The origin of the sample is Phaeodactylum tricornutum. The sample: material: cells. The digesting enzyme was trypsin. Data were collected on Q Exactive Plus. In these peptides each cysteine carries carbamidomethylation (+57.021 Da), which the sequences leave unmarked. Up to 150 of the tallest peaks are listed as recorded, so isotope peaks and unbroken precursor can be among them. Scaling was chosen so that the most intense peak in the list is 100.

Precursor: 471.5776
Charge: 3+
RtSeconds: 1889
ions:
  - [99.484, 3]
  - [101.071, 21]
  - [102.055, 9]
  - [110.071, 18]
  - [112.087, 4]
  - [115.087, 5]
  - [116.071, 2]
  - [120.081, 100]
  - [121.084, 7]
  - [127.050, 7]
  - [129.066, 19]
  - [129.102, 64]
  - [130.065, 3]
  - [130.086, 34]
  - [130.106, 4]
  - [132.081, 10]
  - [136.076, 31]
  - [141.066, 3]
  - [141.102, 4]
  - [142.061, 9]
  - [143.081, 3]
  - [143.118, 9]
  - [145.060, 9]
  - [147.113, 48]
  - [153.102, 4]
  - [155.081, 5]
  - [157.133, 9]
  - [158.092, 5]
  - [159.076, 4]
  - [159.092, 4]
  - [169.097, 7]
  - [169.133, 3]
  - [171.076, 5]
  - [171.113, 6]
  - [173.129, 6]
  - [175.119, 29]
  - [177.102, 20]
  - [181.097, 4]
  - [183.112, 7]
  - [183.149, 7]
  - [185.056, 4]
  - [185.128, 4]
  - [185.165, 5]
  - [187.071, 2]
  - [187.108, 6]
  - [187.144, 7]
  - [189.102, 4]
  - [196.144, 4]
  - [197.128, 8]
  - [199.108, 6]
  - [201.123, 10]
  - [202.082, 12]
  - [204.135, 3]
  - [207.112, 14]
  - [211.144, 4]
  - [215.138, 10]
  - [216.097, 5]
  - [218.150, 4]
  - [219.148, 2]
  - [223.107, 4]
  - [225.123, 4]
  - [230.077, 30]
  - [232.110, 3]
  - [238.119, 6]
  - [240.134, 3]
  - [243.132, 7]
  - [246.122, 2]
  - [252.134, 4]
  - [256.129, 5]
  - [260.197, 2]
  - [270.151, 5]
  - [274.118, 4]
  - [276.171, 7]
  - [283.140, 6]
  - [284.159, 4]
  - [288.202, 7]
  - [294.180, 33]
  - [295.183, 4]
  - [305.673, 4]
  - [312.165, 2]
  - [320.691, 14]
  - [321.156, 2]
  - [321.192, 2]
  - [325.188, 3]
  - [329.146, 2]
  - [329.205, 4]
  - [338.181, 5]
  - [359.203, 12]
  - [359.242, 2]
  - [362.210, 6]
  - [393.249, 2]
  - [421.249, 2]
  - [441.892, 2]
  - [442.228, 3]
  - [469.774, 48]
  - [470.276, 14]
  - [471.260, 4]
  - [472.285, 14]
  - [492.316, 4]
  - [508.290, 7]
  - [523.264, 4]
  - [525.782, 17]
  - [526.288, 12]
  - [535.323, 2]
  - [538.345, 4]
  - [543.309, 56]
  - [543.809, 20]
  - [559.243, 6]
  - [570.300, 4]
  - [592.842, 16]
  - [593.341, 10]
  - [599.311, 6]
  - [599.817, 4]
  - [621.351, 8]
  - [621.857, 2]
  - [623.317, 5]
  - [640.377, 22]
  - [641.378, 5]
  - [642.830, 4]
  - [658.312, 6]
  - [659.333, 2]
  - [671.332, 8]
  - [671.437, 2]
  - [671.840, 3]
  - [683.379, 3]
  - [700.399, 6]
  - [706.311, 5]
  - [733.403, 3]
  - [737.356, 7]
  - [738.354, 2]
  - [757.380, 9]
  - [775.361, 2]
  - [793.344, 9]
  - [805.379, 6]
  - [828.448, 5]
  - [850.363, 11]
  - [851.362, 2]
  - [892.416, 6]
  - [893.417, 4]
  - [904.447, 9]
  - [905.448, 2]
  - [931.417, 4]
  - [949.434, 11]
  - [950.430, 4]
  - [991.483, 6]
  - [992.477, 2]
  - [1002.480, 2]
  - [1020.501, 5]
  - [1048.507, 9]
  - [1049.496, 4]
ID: AGSFGTREDVVFK [99%]
Cleavages seen: 7 of 12
Species: Phaeodactylum tricornutum
Neutral mass: 1411.711 Da
Residues whose order the peaks leave open: A1-G2, G5-D9
Explained peaks: 147.113 [y(1)+] | 294.180 [y(2)+] | 393.249 [y(3)+] | 197.128 [y(3)++] | 492.316 [y(4)+] | 525.782 [y(9)++] | 599.311 [y(10)++] | 642.830 [y(11)++] | 129.066 [b(2)+] | 216.097 [b(3)+] | 129.102 [y(1)-H2O+] | 130.086 [y(1)-NH3+] | 276.171 [y(2)-H2O+] | 101.071 [a(2)+] | 102.055 [imm(E)] | 112.087 [imm(R-NH3)] | 120.081 [imm(F)] | 121.084 [imm(F) isotope] | 130.106 [y(1)-H2O+ isotope] | 295.183 [y(2)+ isotope] | 526.288 [y(9)++ isotope] | 599.817 [y(10)++ isotope]